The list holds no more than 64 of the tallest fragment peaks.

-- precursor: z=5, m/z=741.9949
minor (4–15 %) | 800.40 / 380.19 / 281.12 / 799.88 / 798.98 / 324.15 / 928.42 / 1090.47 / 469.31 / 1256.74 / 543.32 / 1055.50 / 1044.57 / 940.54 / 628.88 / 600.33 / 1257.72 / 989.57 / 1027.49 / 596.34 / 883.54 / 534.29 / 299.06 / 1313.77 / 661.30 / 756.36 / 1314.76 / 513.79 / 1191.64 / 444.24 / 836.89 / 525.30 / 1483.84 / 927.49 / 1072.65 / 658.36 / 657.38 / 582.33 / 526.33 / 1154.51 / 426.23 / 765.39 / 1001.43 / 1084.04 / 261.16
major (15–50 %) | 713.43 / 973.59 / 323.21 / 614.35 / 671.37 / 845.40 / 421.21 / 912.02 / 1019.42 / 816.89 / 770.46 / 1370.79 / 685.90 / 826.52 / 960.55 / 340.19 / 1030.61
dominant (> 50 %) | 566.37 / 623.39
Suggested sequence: VDKTVAPSTC(cam)SK(cam)PTC(cam)PPPELLGGPSVFIFPPKPK (confidence 60%)
Precursor neutral mass: 3704.938 Da
Peak identities: int FI (261.16) | int PPK (323.21) | int PPE (324.15) | int PEL (340.19) | int PPPE (421.21) | b_4-18 (426.23) | b_4 (444.24) | y_4 (469.31) | b_5-18 (525.30) | int PPPEL (534.29) | y_5 (566.37) | b_6-18 (596.34) | b_6 (614.35) | y_11^2 (628.88) | y_12^2 (657.38) | y_13^2 (685.90) | y_6 (713.43) | b_14^2 (765.39) | y_15^2 (798.98) | y_7 (826.52) | b_15-17^2 (836.89) | b_15^2 (845.40) | y_17^2 (912.02) | y_18^2 (960.55) | y_8 (973.59) | b_19^2 (1055.50) | y_9 (1072.65) | y_11 (1256.74) | y_12 (1313.77) | y_13 (1370.79)

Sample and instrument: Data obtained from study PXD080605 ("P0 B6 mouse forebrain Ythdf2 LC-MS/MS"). Conditions of this sample: organism: Mus musculus; strain: C57BL/6; material: forebrain; time: postnatal day 0; genotype: wild type; treatment: IgG control pull-down; extract: co-immunoprecipitation, in-gel digest. Cleavage enzyme: trypsin. Run on Q Exactive Plus, fragmented with HCD.